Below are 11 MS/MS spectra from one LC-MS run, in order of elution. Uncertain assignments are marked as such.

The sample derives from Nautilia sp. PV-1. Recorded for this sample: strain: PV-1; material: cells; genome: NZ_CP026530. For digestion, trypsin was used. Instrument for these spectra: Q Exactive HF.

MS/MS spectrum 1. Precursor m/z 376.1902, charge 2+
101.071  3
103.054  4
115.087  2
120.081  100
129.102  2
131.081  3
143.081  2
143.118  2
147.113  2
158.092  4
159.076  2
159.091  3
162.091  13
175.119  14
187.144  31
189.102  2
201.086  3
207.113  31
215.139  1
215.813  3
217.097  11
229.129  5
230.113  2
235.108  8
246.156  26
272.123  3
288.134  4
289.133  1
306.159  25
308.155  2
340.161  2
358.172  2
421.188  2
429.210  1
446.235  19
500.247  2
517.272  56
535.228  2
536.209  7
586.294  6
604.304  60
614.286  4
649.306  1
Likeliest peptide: FSAAEAR
Certainty: strong, 95%
Molecular formula: C32H50N10O11; Calculated monoisotopic mass: 750.3661 Da; Bond coverage: 5 of 6; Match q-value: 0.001
Marked peaks: 115.09 -> int(AA-CO); 120.08 -> immonium F; 131.08 -> int(SA-CO); 143.08 -> int(AA); 158.09 -> y1-NH3; 159.08 -> int(SA); 175.12 -> y1; 201.09 -> int(AE); 207.11 -> a2; 217.10 -> b2-H2O; 229.13 -> y2-NH3; 230.11 -> int(SAA); 235.11 -> b2; 246.16 -> y2; 272.12 -> int(AAE); 288.13 -> b3-H2O; 358.17 -> y3-NH3; 429.21 -> y4-NH3; 446.24 -> y4; 500.25 -> y5-NH3; 517.27 -> y5; 586.29 -> y6-H2O; 604.30 -> y6

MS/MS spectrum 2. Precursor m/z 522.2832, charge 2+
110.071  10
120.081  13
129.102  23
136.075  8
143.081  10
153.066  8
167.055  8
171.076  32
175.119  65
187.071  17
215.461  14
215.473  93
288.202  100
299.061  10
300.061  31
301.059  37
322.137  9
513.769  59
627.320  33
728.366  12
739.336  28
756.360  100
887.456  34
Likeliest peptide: RGENIGEIR
Certainty: strong, 85%
Molecular formula: C42H74N16O15; Calculated monoisotopic mass: 1042.5520 Da; Bond coverage: 4 of 8; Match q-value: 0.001
Marked peaks: 175.12 -> y1; 187.07 -> int(GE); 288.20 -> y2; 513.77 -> parent-NH3++; 627.32 -> b6; 728.37 -> a7; 739.34 -> b7-NH3; 756.36 -> b7; 887.46 -> y8

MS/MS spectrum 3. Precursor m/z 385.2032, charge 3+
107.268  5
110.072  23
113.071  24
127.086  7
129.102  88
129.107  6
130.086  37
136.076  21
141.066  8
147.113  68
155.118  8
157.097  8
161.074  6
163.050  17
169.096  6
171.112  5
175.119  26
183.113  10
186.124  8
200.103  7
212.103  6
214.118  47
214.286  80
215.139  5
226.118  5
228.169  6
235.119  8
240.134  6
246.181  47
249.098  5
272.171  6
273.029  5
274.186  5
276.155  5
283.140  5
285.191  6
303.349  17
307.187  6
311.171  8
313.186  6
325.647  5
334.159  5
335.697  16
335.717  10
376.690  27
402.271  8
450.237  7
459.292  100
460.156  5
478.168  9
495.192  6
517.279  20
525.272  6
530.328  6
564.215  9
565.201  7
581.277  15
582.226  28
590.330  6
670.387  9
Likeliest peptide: NEHNSLGGVVK
Certainty: strong, 95%
Molecular formula: C48H80N16O17; Calculated monoisotopic mass: 1152.5887 Da; Bond coverage: 6 of 10; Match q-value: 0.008
Marked peaks: 110.07 -> immonium H; 129.10 -> y1-H2O; 130.09 -> y1-NH3; 147.11 -> y1; 214.12 -> int(GGV); 228.17 -> y2-H2O; 246.18 -> y2; 313.19 -> int(GGVV); 402.27 -> y4; 459.29 -> y5; 478.17 -> b4-NH3; 495.19 -> b4; 564.22 -> b5-H2O; 565.20 -> b5-NH3; 582.23 -> b5

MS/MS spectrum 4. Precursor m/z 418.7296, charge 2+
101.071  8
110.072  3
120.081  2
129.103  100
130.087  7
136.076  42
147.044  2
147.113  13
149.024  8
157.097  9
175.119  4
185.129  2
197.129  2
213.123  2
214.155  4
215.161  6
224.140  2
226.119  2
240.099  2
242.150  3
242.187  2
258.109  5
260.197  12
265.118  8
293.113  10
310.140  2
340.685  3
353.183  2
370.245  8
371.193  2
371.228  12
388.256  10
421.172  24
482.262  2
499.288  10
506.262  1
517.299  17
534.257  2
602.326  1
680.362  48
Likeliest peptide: GVYEQLK
Certainty: strong, 90%
Molecular formula: C38H61N9O12; Calculated monoisotopic mass: 835.4440 Da; Bond coverage: 5 of 6; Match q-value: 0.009
Marked peaks: 101.07 -> immonium Q; 129.10 -> a2; 130.09 -> y1-NH3; 136.08 -> immonium Y; 147.11 -> y1; 157.10 -> b2; 214.16 -> int(QL-CO); 240.10 -> int(EQ-H2O); 242.15 -> int(QL); 242.19 -> y2-H2O; 258.11 -> int(EQ); 260.20 -> y2; 265.12 -> int(YE-CO); 293.11 -> int(YE); 340.69 -> y5++; 353.18 -> int(EQL-H2O); 370.25 -> y3-H2O; 371.19 -> int(EQL); 371.23 -> y3-NH3; 388.26 -> y3; 421.17 -> int(YEQ); 499.29 -> y4-H2O; 517.30 -> y4; 534.26 -> int(YEQL); 680.36 -> y5

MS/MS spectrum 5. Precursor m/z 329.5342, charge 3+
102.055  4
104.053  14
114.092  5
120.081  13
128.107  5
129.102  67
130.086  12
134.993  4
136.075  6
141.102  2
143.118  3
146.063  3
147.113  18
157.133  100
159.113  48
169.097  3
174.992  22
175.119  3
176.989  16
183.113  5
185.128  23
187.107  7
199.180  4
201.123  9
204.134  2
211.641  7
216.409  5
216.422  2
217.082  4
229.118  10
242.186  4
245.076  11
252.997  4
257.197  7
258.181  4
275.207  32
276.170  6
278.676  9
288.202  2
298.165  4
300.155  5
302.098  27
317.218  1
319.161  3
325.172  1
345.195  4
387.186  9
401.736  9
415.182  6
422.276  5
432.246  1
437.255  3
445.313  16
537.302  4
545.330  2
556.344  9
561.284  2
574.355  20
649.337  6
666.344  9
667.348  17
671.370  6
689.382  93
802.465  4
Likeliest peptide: IALVAKDEK
Certainty: weak, 50%
Marked peaks: 102.06 -> immonium E; 129.10 -> y1-H2O; 130.09 -> y1-NH3; 147.11 -> y1; 157.13 -> a2; 185.13 -> b2; 345.20 -> y6++; 401.74 -> y7++; 437.26 -> y8++; 671.37 -> y6-H2O; 689.38 -> y6; 802.47 -> y7

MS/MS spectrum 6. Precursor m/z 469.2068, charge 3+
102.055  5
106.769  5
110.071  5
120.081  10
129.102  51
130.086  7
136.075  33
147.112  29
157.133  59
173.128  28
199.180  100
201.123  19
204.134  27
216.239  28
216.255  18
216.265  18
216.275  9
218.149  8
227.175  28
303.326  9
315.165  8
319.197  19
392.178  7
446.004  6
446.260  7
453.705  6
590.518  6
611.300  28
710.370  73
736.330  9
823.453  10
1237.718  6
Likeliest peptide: unknown

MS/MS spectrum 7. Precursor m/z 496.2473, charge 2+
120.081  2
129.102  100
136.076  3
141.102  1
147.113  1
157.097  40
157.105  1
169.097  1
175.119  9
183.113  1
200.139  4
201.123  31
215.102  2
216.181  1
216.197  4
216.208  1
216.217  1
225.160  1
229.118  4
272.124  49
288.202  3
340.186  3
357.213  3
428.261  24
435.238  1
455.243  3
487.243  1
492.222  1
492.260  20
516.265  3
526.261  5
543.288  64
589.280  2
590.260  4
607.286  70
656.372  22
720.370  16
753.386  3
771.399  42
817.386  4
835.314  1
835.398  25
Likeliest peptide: no peptide assigned

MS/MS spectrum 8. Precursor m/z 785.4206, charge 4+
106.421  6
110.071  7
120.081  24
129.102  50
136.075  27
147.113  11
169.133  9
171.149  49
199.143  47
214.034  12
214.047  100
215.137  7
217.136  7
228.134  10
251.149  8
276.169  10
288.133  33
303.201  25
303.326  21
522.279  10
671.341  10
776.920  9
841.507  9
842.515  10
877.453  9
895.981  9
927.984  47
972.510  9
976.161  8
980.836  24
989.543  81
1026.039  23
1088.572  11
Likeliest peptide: not identified

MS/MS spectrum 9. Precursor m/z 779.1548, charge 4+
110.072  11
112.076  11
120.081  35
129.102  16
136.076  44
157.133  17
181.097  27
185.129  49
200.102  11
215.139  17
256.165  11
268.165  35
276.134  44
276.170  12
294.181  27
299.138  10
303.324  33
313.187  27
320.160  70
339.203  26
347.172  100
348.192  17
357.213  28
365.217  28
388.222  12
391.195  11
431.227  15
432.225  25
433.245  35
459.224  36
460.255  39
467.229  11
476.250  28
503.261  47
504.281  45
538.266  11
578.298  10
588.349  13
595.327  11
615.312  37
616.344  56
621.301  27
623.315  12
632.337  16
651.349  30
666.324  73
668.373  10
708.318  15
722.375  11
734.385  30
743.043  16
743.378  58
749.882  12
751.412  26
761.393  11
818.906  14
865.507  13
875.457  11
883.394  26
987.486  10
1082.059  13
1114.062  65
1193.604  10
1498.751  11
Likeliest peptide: IAATLASTGTPSFFLHPTEALHGDLGM[Oxidation]ITK
Certainty: weak, 60%
Marked peaks: 110.07 -> immonium H; 120.08 -> immonium F; 129.10 -> y1-H2O; 157.13 -> a2; 185.13 -> b2; 256.17 -> b3; 339.20 -> b4-H2O; 357.21 -> b4; 743.04 -> y20+++; 749.88 -> y14++; 987.49 -> y9; 1082.06 -> y20-CH4SO++; 1114.06 -> y20++; 1498.75 -> y14

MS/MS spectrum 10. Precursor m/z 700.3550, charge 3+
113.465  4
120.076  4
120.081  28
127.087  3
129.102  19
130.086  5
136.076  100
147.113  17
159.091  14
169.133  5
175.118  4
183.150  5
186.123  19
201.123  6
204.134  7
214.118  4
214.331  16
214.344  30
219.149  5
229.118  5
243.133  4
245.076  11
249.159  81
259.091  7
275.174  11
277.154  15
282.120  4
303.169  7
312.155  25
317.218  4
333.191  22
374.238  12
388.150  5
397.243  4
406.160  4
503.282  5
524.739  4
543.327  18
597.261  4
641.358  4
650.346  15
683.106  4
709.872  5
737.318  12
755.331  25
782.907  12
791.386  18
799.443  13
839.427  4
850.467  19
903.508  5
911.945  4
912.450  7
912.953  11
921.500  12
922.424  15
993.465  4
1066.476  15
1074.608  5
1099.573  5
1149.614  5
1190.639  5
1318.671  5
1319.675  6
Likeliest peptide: YLEEFVEDFKANAPIWK
Certainty: strong, 95%
Molecular formula: C101H143N21O28; Calculated monoisotopic mass: 2098.0411 Da; Bond coverage: 8 of 16; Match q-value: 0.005
Marked peaks: 120.08 -> immonium F; 129.10 -> y1-H2O; 130.09 -> y1-NH3; 136.08 -> immonium Y; 147.11 -> y1; 159.09 -> immonium W; 201.12 -> int(VE-CO); 229.12 -> int(VE); 243.13 -> int(LE); 245.08 -> int(ED); 249.16 -> a2; 259.09 -> int(EE); 277.15 -> b2; 333.19 -> y2; 388.15 -> int(EEF-H2O); 406.16 -> int(EEF); 543.33 -> y4; 782.91 -> y13++; 799.44 -> y7; 911.95 -> y15++; 912.45 -> y15++ M+1; 912.95 -> y15++ M+2; 1074.61 -> y9; 1318.67 -> y11; 1319.68 -> y11 M+1

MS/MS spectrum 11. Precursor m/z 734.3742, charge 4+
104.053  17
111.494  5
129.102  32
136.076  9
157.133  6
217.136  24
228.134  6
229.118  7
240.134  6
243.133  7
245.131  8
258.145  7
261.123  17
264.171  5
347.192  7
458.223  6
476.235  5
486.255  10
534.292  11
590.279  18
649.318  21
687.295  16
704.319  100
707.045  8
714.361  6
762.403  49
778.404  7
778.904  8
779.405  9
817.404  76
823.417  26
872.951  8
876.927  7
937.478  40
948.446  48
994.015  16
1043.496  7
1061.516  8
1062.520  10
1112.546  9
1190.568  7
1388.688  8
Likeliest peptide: unassigned